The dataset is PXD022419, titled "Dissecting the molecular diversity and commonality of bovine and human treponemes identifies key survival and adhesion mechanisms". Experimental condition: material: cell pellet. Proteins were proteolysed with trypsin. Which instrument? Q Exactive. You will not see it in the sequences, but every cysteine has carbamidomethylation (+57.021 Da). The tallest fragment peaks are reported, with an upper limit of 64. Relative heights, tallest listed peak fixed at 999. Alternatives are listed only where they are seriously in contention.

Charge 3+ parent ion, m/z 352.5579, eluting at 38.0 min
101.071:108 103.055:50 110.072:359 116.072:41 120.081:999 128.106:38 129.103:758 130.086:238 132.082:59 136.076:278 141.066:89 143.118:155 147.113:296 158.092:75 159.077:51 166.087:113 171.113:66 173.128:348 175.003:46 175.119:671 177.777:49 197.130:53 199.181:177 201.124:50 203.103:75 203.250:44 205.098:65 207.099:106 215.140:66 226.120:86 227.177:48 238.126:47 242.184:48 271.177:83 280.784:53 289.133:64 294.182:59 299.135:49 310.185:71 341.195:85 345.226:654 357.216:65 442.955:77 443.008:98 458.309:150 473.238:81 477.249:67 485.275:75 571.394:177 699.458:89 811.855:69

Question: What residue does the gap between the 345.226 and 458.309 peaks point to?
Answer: The gap equals 113.083 and corresponds to leucine or isoleucine (L/I), which has a residue mass of 113.084.

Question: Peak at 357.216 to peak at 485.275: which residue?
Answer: That is a gap of 128.059, so it matches glutamine (Q) (residue mass 128.059).

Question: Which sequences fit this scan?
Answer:
1. LDKQLLGIR - almost certain, 99%

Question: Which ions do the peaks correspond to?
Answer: 175.119 [y1], 345.226 [y3], 571.394 [y5], 458.309 [y4], 101.071 [imm. Q], 699.458 [y6], 271.177 [y2-NH3], 158.092 [y1-NH3], 485.275 [b4], 357.216 [b3], 201.124 [a2]

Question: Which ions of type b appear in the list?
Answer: b3 and b4.

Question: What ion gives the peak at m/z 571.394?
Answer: m/z 571.394 is due to y5, that is, the last 5 residues (LLGIR), charge 1+.

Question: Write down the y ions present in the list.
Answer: y1, y3, y4, y5 and y6.